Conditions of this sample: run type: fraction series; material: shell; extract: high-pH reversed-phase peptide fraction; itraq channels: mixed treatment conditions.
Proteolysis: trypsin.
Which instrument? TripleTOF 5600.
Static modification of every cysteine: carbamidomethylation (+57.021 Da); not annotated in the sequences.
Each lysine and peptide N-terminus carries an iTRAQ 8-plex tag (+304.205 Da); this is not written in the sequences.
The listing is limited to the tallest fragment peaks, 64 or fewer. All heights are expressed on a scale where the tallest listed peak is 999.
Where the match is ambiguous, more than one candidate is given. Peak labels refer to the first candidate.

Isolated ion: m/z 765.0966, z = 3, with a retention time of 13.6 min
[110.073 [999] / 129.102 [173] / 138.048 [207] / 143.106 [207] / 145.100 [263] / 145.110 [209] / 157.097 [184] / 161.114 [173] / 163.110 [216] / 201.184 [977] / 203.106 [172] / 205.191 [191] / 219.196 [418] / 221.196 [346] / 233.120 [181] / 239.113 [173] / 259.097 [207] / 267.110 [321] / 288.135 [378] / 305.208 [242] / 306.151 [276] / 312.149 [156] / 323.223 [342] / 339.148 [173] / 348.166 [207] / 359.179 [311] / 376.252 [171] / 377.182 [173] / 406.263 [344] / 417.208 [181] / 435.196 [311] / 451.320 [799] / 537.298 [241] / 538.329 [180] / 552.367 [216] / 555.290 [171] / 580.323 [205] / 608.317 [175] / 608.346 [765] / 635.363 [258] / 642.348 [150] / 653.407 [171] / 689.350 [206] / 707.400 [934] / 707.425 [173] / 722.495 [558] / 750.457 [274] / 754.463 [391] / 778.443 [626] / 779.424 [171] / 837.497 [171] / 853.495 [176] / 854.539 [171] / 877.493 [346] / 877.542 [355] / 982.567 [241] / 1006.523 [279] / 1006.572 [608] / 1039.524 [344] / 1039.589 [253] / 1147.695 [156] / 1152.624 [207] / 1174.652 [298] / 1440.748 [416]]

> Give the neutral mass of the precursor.
The value is 2292.268 Da, the product of (m/z − 1.00728) and 3.

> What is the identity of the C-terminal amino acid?
Lysine, K.

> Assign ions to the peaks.
m/z 451.320: y1
m/z 552.367: y2
m/z 653.407: y3
m/z 754.463: y4
m/z 982.567: y6
m/z 406.263: b1
m/z 537.298: b2
m/z 608.346: b3
m/z 707.400: b4
m/z 778.443: b5
m/z 1006.572: b7
m/z 1174.652: b9
m/z 1440.748: b11
m/z 635.363: y9-H2O^2
m/z 110.073: imm(H)

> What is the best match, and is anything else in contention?
TMAVAVEPAHEVTTTK (very high)

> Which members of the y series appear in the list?
y1, y2, y3, y4 and y6.

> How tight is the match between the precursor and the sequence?
A theoretical m/z of 765.0942 puts the error at +3.1 ppm.

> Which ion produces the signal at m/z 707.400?
The signal at m/z 707.400 is annotated b4: the first 4 residues (TMAV), charge 1+.